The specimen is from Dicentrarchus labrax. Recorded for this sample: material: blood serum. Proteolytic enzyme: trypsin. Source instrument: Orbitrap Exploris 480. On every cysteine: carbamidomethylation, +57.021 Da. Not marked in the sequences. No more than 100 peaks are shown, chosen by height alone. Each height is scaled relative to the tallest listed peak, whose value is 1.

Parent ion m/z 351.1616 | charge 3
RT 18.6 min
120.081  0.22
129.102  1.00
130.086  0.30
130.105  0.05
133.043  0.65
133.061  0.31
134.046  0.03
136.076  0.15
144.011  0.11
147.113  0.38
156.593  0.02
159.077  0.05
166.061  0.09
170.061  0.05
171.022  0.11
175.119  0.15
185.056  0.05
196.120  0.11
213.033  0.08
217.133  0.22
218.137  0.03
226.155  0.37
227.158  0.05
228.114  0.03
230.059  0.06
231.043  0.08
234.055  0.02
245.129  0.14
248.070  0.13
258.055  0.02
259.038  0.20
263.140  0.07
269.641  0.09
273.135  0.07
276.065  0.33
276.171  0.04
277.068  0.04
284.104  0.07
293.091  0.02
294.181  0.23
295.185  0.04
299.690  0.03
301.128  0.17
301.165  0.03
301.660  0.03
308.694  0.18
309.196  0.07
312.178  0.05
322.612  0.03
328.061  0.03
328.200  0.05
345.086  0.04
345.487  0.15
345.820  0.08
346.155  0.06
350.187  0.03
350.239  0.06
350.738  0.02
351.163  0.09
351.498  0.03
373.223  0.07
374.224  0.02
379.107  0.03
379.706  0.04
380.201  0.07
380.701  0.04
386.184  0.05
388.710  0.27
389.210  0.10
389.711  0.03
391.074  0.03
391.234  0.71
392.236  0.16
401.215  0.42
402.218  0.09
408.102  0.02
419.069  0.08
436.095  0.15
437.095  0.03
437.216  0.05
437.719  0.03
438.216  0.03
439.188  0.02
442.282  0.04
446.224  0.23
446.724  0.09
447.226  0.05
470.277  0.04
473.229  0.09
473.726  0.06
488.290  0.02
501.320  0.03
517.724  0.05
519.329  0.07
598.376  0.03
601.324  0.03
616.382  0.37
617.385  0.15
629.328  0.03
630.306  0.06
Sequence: CDCPKPFK
Confidence in the match: 0.99
Other contenders: nothing close
PTMs: only the fixed ones | Monoisotopic mass: 1050.4627 Da | Precursor error: +0.3 ppm | Share of listed intensity explained: 69% | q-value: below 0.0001 | Residues whose order the peaks leave open: none
Annotated peaks: y1-H2O 129.102, y3 391.234, a1 133.043, y1 147.113, int PK 226.155, y5 616.382, b2 276.065, y1-NH3 130.086, y6 2+ 388.710, y2 294.181, y7 2+ 446.224, F immonium 120.081, int PF-CO 217.133, y5 2+ 308.694, y3 isotope 392.236, parent-NH3 3+ 345.487, b3 436.095, y5 isotope 617.385, int PF 245.129, a2 248.070, y3 2+ 196.120, y6 2+ isotope 389.210, parent 3+ 351.163, y7 2+ isotope 446.724, parent-NH3 3+ isotope 345.820, y5 2+ isotope 309.196, y6-NH3 2+ 380.201, y3-H2O 373.223, y4 519.329, parent-NH3 3+ 2nd isotope 346.155, int CPK 386.184, y7-H2O 2+ 437.216, y7 2+ 2nd isotope 447.226, y1-H2O isotope 130.105, int PK isotope 227.158, b2 isotope 277.068, y6-NH3 2+ isotope 380.701, y2-H2O 276.171, int PKPF 470.277, y2 isotope 295.185, parent 3+ isotope 351.498, y6 2+ 2nd isotope 389.711, y4-H2O 501.320, a1 isotope 134.046, y7-H2O 2+ isotope 437.719, int PF-CO isotope 218.137, b3 isotope 437.095, y7-H2O 2+ 2nd isotope 438.216, b5-NH3 2+ 322.612, y3-H2O isotope 374.224, b2-H2O 258.055, a3 408.102